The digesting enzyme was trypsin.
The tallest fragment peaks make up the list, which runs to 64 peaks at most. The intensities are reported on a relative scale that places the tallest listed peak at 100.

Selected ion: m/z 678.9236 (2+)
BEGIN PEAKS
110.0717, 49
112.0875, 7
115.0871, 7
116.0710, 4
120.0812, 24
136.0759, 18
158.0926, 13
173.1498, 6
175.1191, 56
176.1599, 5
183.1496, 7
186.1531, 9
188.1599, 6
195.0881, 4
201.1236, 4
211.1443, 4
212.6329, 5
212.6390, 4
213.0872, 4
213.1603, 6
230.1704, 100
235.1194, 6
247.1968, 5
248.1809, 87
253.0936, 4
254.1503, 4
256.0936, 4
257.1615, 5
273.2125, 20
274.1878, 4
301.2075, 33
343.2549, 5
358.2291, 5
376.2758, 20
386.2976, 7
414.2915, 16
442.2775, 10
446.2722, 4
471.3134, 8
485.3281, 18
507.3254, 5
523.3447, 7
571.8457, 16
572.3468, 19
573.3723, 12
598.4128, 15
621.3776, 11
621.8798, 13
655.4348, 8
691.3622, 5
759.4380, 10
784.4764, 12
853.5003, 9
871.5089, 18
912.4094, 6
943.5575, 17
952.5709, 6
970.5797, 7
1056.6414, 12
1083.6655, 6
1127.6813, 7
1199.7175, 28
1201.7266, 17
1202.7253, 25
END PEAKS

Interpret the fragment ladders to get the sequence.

With a charge of 2+, the precursor at m/z 678.9236 amounts to 1355.833 Da as a neutral molecule.

y fragments, read from the C-terminus, starting with one water and one proton (19.018):
y1 175.1191: +156.1013 = R
y2 274.1878: +99.0687 = V
y? 573.3723: +299.1845 = a gap, left open
y? 759.4380: +186.0657 = maybe W, or A + D, or E + G; order not shown
y? 943.5575: +184.1195 = maybe A + L/I; order not shown
y? 1056.6414: +113.0839 = L/I
Delta mass, final y ion to intact peptide (MH+): 300.20 = A with the terminal +229.16

Reading from the N-terminal end, the b series starts at a proton (1.007):
b1 301.2075: +300.2002 = A with the terminal +229.16
b2 414.2915: +113.0840 = L/I
b3 485.3281: +71.0366 = A
b4 598.4128: +113.0847 = L/I
b5 655.4348: +57.0220 = G
b6 784.4764: +129.0416 = E
b7 871.5089: +87.0325 = S
b8 970.5797: +99.0708 = V
b9 1083.6655: +113.0858 = L/I
What remains between the final b ion and the whole peptide (MH+, less water)? 255.16 = maybe R + V; order not shown

The peptide in the match is [TMT6plex]-AIALGESVLVR, at 1355.834 Da by calculation. The steps do not tell L from I, so the letters chosen there are not shown by the ladders.

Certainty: 99%
Peaks accounted for:
intact tag: 230.1704
y1: 175.1191
b1: 301.2075
a1: 273.2125
b7: 871.5089
b3: 485.3281
y9: 943.5575
b2: 414.2915
b4: 598.4128
y1-17: 158.0926
y5: 573.3723
b6: 784.4764
y10: 1056.6414
y7: 759.4380
b7-18: 853.5003
b5: 655.4348
a2: 386.2976
b8: 970.5797
imm R-17: 112.0875
b8-18: 952.5709
b9: 1083.6655
y2-17: 257.1615
y2: 274.1878